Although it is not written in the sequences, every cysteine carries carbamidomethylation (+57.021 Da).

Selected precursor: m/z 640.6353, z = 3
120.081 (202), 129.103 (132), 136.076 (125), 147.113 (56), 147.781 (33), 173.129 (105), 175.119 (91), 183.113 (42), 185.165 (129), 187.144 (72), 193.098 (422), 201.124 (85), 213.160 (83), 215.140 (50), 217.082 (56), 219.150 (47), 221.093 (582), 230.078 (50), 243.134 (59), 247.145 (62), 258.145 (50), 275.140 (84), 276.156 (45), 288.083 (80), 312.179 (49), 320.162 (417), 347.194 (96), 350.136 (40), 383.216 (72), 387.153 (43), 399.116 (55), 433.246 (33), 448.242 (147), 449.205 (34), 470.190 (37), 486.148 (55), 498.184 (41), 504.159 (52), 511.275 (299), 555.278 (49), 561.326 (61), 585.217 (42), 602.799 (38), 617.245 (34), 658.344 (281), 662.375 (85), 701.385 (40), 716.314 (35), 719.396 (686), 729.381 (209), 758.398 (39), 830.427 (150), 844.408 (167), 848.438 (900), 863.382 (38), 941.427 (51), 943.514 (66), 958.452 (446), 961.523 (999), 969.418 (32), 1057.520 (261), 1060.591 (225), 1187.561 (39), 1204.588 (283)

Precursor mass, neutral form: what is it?
It is 1918.884 Da, since (m/z − 1.00728) × 3 gives that value.

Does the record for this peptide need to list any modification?
Yes, report deamidation on N4.

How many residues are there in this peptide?
18 residues.

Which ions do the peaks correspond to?
y9 = 958.452 | y5 = 511.275 | y11 = 1204.588 | y6 = 658.344 | y10 = 1057.520 | y7 = 729.381 | Imm-F = 120.081 | y8 = 844.408 | a2 = 173.129 | y1 = 175.119 | b2 = 201.124 | int N[+0.9840]GD = 288.083 | y3 = 383.216 | y9-NH3 = 941.427 | y2 = 312.179 | int N[+0.9840]GDV = 387.153 | b2-H2O = 183.113 | y11-NH3 = 1187.561 | b8 = 863.382 | y11(2+) = 602.799 | b7 = 716.314 | b6 = 617.245

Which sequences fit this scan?
1. LSEN[+0.9840]GDVFVNDAFGAAHR [very strong, 99%]